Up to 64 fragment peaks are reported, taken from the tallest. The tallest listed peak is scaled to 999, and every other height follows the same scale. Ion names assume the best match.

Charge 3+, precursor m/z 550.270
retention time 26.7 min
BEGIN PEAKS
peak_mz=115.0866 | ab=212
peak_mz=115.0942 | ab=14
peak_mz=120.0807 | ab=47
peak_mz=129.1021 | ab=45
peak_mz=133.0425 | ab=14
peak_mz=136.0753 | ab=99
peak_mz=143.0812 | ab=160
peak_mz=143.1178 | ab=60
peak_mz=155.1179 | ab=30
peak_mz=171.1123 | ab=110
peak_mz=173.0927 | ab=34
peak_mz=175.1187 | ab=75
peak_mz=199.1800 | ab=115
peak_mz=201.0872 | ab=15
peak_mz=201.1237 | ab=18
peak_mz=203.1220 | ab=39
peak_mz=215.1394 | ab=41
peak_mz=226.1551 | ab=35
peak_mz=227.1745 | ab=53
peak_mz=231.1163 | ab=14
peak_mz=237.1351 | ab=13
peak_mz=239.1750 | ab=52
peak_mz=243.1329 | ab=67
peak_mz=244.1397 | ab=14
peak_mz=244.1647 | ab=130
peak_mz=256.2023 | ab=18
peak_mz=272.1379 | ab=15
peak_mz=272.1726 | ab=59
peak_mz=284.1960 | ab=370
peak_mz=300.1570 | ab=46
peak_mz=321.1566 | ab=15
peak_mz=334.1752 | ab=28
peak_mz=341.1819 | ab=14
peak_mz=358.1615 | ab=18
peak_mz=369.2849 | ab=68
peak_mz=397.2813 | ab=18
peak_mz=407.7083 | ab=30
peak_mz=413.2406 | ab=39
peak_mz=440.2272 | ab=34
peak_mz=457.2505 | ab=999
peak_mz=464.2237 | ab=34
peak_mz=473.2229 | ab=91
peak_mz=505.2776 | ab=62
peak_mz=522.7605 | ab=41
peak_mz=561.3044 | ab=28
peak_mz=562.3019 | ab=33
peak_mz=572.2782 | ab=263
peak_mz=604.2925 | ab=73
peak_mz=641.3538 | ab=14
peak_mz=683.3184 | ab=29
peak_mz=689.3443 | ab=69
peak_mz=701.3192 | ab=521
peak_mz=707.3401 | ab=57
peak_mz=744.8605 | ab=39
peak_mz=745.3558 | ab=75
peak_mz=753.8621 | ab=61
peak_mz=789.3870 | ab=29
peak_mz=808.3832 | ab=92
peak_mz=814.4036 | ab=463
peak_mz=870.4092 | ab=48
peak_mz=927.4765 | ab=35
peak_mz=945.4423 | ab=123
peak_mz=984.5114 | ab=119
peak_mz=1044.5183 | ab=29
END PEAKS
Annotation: a2 (115.0866) | Imm-F (120.0807) | y1-H2O (129.1021) | Imm-Y (136.0753) | b2 (143.0812) | y2-H2O (226.1551) | y2 (244.1647) | internal-EGL (300.1570) | internal-GLY (334.1752) | y3-NH3 (341.1819) | y8-H2O 2+ (464.2237) | y8 2+ (473.2229) | y4 (505.2776) | y9 2+ (522.7605) | y10 2+ (604.2925) | y12 2+ (689.3443) | y6 (707.3401) | y13-H2O 2+ (744.8605) | y13-NH3 2+ (745.3558) | y13 2+ (753.8621) | y14 2+ (789.3870) | y7 (808.3832) | y8 (945.4423) | y9 (1044.5183)
Peptide call: AAEGLYVHTSDFNPK (99%)
PTMs: none
Chemical formula: C74H109N19O24
Calculated mass: 1647.7893 Da
Matched intensity: 30%
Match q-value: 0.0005
Precursor neutral mass: 1647.788 Da
Order not shown by the fragments: G4-L5, S10-D11, F12-N13, P14-K15
Likely interfering peptide: LGIIEDPANR, 2+, precursor 549.30. Ions: b2 (171.1123) | y1 (175.1187) | b3 (284.1960) | b4 (397.2813) | y4 (457.2505) | y5 (572.2782) | b6 (641.3538) | y6 (701.3192) | y7 (814.4036) | y9 (984.5114)

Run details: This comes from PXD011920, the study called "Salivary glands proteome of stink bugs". Sample details: material: salivary glands (mature females); extract: soluble protein, trypsin digest. Digested with trypsin. The instrument used was Q Exactive Plus.